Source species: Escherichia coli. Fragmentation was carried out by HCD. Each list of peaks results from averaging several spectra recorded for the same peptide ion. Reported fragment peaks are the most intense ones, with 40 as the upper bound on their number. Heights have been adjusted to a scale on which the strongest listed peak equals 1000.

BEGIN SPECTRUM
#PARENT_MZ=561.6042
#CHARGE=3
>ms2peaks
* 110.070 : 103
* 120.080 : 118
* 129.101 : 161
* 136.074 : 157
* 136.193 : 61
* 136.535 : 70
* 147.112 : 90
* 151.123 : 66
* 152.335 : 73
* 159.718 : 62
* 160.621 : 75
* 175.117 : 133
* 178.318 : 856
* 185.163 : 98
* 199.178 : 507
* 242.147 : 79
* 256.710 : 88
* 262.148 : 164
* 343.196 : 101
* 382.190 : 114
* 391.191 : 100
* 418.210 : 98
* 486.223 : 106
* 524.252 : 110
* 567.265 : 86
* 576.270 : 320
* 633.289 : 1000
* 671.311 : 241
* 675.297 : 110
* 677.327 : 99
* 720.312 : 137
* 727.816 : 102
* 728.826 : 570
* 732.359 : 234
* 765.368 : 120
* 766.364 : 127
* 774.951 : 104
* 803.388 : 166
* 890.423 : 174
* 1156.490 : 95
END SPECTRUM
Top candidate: GALTGTYESAVGNAESR
Match probability: 0.99
Also possible: -
Modifications: none
Chemical formula: C69H111N21O28
Matched intensity: 36%
Backbone bonds with an ion: 10 of 16
Residues the ladder does not order: G1-L3, G5-E8, N13-A14
Peaks accounted for: {"Y immonium": 136.074, "y1": 175.117, "b3": 242.147, "y2": 262.148, "b4": 343.196, "y3": 391.191, "y5": 576.270, "y6": 633.289, "y7": 732.359, "y8": 803.388, "y9": 890.423}